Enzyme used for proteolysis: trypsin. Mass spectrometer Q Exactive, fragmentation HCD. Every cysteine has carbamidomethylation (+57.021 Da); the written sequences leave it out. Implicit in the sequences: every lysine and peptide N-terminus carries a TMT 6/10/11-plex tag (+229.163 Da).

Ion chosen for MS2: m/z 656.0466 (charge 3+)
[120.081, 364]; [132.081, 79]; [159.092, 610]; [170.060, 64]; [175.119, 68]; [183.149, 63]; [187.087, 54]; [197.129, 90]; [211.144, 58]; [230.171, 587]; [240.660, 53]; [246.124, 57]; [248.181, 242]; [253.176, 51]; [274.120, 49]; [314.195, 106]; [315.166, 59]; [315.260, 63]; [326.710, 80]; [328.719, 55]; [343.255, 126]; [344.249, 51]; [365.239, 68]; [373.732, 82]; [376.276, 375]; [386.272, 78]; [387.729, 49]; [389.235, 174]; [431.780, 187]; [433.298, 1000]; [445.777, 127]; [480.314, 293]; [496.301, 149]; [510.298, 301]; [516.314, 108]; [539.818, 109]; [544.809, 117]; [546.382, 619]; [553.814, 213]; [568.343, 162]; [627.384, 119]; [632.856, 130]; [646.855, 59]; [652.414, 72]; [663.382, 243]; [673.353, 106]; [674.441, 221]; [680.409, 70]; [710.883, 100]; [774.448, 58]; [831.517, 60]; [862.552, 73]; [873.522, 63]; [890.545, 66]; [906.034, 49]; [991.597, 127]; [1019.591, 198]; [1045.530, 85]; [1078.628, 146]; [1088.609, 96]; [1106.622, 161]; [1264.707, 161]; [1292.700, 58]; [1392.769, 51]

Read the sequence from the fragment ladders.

With m/z 656.0466 and charge 3+, the precursor has a neutral mass of 1965.118 Da.

In the y series, reading runs from the C-terminus and begins at water plus a proton (19.018):
y1 376.276: +357.258 = K(+229.16)
y2 433.298: +57.022 = G
y3 546.382: +113.084 = L/I
y4 674.441: +128.059 = Q
Remaining mass between the last y ion and MH+: 1291.68 = residues not identified by this step

b series (read from the N-terminus; start 1.007, a proton):
b1 386.272: +385.265 = R with the terminal +229.16
b3 680.409: +294.137 = perhaps F + F
b5 890.545: +210.136 = a gap that could be L/I + P
b6 1019.591: +129.046 = E
b7 1106.622: +87.031 = S
b8 1292.700: +186.078 = W

Sequence with mass gaps: R<294.137><210.136>ESWQLGK. L is written for L/I.

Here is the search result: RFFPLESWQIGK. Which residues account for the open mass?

FF accounts for the 294.137 gap (calc. 294.137).
PL accounts for the 210.136 gap (calc. 210.137).
Whole peptide: calculated 1965.124 Da, measured 1965.118.

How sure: almost certain, 99%
Fragment matches: 376.276 [y1], 433.298 [y2], 546.382 [y3], 674.441 [y4], 386.272 [b1], 680.409 [b3], 389.235 [b4²⁺], 890.545 [b5], 445.777 [b5²⁺], 1019.591 [b6], 510.298 [b6²⁺], 1106.622 [b7], 553.814 [b7²⁺], 1292.700 [b8], 646.855 [b8²⁺], 710.883 [b9²⁺], 516.314 [b2-NH3], 663.382 [b3-NH3], 873.522 [b5-NH3], 1088.609 [b7-H2O], 544.809 [b7-H2O²⁺], 652.414 [a3], 862.552 [a5], 991.597 [a6], 1078.628 [a7], 1264.707 [a8], 183.149 [int(PL-CO)], 211.144 [int(PL)], 246.124 [int(SW-CO)], 274.120 [int(SW)], 120.081 [Imm-F], 159.092 [Imm-W], 230.171 [tag ion]